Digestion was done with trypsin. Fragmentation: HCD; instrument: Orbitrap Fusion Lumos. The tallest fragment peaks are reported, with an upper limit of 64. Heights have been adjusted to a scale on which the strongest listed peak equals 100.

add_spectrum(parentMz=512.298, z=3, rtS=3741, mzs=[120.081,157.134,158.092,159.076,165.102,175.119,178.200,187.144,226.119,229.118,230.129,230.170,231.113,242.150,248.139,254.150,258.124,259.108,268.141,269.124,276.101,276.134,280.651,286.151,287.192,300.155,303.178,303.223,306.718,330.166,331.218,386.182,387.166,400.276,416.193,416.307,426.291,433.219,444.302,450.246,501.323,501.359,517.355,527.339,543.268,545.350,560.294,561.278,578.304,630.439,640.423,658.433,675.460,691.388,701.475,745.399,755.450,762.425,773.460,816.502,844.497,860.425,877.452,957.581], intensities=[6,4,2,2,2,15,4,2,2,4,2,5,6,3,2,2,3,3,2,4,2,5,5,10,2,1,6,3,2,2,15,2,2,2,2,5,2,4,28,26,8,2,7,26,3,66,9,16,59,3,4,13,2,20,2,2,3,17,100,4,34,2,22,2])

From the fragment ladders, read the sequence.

Converting the precursor at m/z 512.298 (3+) to neutral mass gives 1533.872 Da.

With water plus a proton (19.018) as the starting point, the y ladder from the C-terminus reads:
y1 175.119: +156.101 = R
y2 303.178: +128.059 = Q
y3 450.246: +147.068 = F
y4 578.304: +128.058 = Q
y5 691.388: +113.084 = L/I
y6 762.425: +71.037 = A
y7 877.452: +115.027 = D
From: last y ion; to: whole peptide (MH+); difference: 657.43 = a gap (residues unknown)

b ladder as read from the N-terminus, with a proton (1.007) as the base:
b1 331.218: +330.211 = T with the terminal +229.16
b2 444.302: +113.084 = L/I
b3 545.350: +101.048 = T
b4 658.433: +113.083 = L/I
b5 773.460: +115.027 = D
b6 844.497: +71.037 = A
b7 957.581: +113.084 = L/I

Calculated mass 1533.872 Da; matched peptide [+229.1629]-TLTIDAIQFQR. These steps cannot tell L from I.

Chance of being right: 0.99
Peak annotations: 120.081 F immonium, 158.092 y1-NH3, 175.119 y1, 229.118 ID internal, 230.170 whole tag, 242.150 IQ internal, 248.139 QF-CO internal, 276.134 QF internal, 286.151 y2-NH3, 300.155 IDA internal, 303.178 y2, 303.223 a1, 330.166 TID internal, 331.218 b1, 416.307 a2, 426.291 b2-H2O, 433.219 y3-NH3, 444.302 b2, 450.246 y3, 517.355 a3, 527.339 b3-H2O, 545.350 b3, 560.294 y4-H2O, 561.278 y4-NH3, 578.304 y4, 630.439 a4, 640.423 b4-H2O, 658.433 b4, 691.388 y5, 745.399 y6-NH3, 755.450 b5-H2O, 762.425 y6, 773.460 b5, 816.502 a6, 844.497 b6, 860.425 y7-NH3, 877.452 y7, 957.581 b7